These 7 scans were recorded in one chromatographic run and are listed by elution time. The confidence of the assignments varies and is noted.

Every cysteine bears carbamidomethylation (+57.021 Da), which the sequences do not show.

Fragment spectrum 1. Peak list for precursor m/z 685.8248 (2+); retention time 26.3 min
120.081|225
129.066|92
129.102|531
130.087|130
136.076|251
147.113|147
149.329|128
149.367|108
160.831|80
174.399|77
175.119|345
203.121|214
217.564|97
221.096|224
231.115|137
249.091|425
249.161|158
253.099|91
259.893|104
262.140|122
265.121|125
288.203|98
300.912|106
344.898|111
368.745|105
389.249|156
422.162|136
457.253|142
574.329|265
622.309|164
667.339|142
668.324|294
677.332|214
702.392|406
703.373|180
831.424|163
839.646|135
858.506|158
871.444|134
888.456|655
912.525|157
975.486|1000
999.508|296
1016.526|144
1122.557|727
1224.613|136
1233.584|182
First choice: M(ox)TFSGEQGQTIR
Match probability: 99%
Other possibilities: none found
Calculated monoisotopic mass: 1369.6296 Da
Mass error: +4.0 ppm
Labelled peaks: F immonium 120.081 | y1 175.119 | a2 221.096 | b2 249.091 | y2 288.203 | y3 389.249 | y5 574.329 | y6 702.392 | y7 831.424 | y8 888.456 | y9 975.486 | y10 1122.557

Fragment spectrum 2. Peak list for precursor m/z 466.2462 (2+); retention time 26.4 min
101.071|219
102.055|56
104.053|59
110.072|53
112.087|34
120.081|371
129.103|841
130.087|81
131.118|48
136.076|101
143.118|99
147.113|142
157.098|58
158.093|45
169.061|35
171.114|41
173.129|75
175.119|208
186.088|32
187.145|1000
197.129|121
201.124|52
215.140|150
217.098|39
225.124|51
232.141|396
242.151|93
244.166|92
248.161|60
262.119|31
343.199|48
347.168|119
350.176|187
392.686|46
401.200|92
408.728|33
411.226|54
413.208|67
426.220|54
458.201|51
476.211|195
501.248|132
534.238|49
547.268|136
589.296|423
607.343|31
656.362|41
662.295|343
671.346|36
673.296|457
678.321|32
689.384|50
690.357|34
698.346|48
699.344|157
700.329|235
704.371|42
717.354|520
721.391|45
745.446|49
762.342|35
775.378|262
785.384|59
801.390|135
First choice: TLQLEDGR
Match probability: 98%
Other possibilities: none found
Calculated monoisotopic mass: 930.4771 Da
Mass error: +0.8 ppm
Labelled peaks: Q immonium 101.071 | E immonium 102.055 | R-17 immonium 112.087 | y1-17 158.093 | y1 175.119 | a2 187.145 | b2-18 197.129 | b2 215.140 | y2 232.141 | internal-LQ 242.151 | b3 343.199 | y3 347.168 | y6-18^2 350.176 | y4-18 458.201 | y4 476.211 | y5 589.296 | y6-18 699.344 | y6-17 700.329 | y6 717.354

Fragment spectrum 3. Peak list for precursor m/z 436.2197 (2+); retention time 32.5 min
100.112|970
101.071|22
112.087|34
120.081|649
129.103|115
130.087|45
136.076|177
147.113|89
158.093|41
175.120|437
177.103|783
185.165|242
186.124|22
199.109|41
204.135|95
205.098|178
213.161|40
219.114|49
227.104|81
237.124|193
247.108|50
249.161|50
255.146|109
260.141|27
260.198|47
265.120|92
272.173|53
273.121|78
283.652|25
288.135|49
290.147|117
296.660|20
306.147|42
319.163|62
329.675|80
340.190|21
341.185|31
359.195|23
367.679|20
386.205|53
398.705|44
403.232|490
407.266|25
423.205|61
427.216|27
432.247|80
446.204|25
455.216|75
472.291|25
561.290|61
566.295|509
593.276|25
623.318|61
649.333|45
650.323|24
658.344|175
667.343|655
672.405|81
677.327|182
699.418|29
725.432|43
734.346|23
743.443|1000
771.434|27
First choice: GFTYIDR
Match probability: 85%
Other possibilities: none of these - 15%
Calculated monoisotopic mass: 870.4236 Da
Mass error: +1.5 ppm
Labelled peaks: R-17 immonium 112.087 | F immonium 120.081 | Y immonium 136.076 | y1-17 158.093 | y1 175.120 | a2 177.103 | b2 205.098 | internal-TY-28 237.124 | internal-TY-18 247.108 | internal-TY 265.120 | y2-17 273.121 | y4^2 283.652 | b3-18 288.135 | y2 290.147 | b3 306.147 | y3-17 386.205 | y6-18^2 398.705 | y3 403.232 | precursor-18^2 427.216 | y4 566.295 | y5-18 649.333 | y5-17 650.323 | y5 667.343

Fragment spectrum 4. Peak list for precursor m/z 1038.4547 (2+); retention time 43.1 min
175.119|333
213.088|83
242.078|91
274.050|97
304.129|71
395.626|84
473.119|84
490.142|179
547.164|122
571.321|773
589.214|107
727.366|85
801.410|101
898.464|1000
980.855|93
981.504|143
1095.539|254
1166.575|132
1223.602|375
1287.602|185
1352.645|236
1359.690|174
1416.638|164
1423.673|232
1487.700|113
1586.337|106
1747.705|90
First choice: no confident match

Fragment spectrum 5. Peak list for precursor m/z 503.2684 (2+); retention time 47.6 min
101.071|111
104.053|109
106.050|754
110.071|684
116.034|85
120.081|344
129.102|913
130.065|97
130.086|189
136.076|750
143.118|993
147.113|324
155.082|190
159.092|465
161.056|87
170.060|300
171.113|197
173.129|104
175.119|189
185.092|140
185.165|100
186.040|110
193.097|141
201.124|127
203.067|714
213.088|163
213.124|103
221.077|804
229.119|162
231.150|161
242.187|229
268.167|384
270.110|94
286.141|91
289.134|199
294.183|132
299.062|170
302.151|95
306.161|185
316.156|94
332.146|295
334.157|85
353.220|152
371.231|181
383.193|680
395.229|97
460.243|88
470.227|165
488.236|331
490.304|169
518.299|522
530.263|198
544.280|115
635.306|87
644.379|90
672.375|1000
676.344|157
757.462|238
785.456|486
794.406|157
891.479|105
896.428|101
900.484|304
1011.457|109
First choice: no peptide assigned

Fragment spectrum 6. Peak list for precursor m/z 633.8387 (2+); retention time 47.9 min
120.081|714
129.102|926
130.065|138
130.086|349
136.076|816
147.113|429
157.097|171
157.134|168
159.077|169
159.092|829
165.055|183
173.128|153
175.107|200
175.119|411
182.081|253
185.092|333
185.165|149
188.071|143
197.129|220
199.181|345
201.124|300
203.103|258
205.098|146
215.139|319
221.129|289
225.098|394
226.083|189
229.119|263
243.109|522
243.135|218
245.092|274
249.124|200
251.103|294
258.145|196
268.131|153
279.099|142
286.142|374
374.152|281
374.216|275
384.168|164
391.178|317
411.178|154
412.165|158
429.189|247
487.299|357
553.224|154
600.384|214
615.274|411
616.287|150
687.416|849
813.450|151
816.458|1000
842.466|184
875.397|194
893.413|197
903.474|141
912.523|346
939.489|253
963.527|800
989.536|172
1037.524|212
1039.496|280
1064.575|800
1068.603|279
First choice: TTTFESLLAQR
Match probability: 99%
Other possibilities: none found
Calculated monoisotopic mass: 1265.6616 Da
Mass error: +1.0 ppm
Labelled peaks: F immonium 120.081 | a2 175.107 | y1 175.119 | b2-18 185.092 | b2 203.103 | b3-18 286.142 | y3 374.216 | y4 487.299 | y5 600.384 | y6 687.416 | y7 816.458 | y8 963.527 | y9 1064.575

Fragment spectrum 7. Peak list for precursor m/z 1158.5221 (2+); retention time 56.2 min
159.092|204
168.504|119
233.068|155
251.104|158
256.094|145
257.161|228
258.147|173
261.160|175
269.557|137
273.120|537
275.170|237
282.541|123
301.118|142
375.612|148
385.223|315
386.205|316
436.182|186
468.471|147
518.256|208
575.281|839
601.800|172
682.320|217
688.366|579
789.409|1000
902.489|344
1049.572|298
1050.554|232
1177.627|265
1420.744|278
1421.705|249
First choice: SGQYSEDEGWQFITLGDQQK
Match probability: 99%
Other possibilities: none found
Calculated monoisotopic mass: 2315.0342 Da
Mass error: -2.0 ppm
Labelled peaks: W immonium 159.092 | internal-YS 251.104 | b3-17 256.094 | y2-18 257.161 | y2-17 258.147 | internal-FI 261.160 | b3 273.120 | y2 275.170 | internal-GDQ 301.118 | y3-18 385.223 | y3-17 386.205 | b4 436.182 | y4 518.256 | y5 575.281 | y6 688.366 | y7 789.409 | y8 902.489 | y9 1049.572 | y10 1177.627 | y12 1420.744

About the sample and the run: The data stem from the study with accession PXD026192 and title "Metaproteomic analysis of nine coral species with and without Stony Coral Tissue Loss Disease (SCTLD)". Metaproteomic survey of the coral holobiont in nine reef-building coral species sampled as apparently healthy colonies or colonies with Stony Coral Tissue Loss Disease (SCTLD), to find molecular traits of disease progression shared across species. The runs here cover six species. Recorded for this sample: organism: Pseudodiploria clivosa; material: coral nubbin (tissue with skeleton). The proteins underwent trypsin digestion. Instrument of acquisition: Orbitrap Fusion Lumos.